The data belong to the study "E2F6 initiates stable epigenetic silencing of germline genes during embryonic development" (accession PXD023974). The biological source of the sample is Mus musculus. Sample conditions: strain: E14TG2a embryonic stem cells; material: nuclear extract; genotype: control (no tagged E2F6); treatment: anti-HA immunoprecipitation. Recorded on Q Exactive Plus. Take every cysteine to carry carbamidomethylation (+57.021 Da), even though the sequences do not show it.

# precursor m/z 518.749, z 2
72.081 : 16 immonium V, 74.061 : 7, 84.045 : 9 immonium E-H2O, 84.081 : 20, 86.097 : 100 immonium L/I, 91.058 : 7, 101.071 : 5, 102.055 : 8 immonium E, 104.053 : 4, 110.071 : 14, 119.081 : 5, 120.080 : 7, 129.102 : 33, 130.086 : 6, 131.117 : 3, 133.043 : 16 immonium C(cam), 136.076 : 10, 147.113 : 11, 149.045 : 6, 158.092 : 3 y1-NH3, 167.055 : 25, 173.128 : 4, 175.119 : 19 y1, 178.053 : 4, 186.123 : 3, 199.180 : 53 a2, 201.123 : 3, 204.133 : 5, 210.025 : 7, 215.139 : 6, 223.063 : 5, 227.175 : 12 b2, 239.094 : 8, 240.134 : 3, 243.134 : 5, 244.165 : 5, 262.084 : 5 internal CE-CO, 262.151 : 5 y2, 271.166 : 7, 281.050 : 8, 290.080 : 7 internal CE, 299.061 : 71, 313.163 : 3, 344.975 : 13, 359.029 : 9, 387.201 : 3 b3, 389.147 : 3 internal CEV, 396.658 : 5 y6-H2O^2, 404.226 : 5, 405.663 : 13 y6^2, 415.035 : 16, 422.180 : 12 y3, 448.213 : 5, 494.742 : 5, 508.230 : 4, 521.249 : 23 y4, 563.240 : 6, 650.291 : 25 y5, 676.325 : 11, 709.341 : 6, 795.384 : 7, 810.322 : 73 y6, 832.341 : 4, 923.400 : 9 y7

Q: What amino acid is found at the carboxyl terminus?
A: Arginine (R).

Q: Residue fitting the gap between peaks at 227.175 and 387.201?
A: The gap amounts to 160.026; the matching residue is cysteine (C) with carbamidomethylation at residue mass 160.031.

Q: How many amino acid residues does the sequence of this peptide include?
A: Residues: 8.

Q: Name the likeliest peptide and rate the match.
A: LLCEVCSR
Certainty: 99%
Next best: none in contention

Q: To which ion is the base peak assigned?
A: mz=86.097; ion=immonium L/I; description=the immonium ion of leucine or isoleucine

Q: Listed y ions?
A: y1, y2, y3, y4, y5, y6 and y7.